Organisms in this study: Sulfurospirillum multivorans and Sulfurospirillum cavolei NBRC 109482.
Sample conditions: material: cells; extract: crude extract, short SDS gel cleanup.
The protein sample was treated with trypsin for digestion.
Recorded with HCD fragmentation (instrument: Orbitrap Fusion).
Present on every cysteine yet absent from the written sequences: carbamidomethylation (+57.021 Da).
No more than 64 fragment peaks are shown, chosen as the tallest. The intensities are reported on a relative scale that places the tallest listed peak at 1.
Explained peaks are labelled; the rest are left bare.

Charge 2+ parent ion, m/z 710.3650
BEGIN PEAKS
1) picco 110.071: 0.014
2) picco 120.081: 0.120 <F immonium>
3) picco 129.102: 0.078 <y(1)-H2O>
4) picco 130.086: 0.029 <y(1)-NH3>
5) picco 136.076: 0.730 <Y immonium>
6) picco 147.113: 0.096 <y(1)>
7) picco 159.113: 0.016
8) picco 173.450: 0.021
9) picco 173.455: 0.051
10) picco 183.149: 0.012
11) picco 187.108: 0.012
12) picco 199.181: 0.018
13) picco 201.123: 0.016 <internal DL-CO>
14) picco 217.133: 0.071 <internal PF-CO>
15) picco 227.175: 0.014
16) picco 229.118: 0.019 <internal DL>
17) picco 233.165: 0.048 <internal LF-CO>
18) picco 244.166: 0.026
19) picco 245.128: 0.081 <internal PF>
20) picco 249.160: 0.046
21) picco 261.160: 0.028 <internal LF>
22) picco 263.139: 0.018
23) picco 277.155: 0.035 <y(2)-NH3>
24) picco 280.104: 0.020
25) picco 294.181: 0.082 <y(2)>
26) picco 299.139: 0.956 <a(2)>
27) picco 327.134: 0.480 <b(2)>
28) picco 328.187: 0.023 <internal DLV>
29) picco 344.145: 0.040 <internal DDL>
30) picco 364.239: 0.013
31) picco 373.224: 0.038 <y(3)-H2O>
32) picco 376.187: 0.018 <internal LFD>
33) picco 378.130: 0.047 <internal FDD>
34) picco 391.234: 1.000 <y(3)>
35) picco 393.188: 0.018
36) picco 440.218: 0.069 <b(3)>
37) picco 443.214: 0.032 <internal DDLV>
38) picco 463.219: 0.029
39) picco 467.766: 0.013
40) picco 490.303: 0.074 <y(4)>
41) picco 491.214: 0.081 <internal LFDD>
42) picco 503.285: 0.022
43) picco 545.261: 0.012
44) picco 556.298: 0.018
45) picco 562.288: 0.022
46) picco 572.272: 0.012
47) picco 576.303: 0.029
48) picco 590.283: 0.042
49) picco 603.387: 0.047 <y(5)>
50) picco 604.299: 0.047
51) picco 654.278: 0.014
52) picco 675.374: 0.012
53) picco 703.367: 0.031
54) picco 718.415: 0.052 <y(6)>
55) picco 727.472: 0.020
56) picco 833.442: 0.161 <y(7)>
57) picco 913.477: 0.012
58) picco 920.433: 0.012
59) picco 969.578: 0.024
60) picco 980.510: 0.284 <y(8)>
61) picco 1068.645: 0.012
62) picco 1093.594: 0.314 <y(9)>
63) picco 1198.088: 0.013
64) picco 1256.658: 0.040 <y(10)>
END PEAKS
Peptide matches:
* YYLFDDLVPFK | 99%
Chemical formula: C72H98N12O18
Calculated mass: 1418.7122 Da
Matched intensity: 88%
From protein: Capsule polysaccharide biosynthesis protein (SMUL_2545, A0AA86AQ25)
Position in protein: 224-234
Organism: Sulfurospirillum multivorans
Observed mass: 1418.715 Da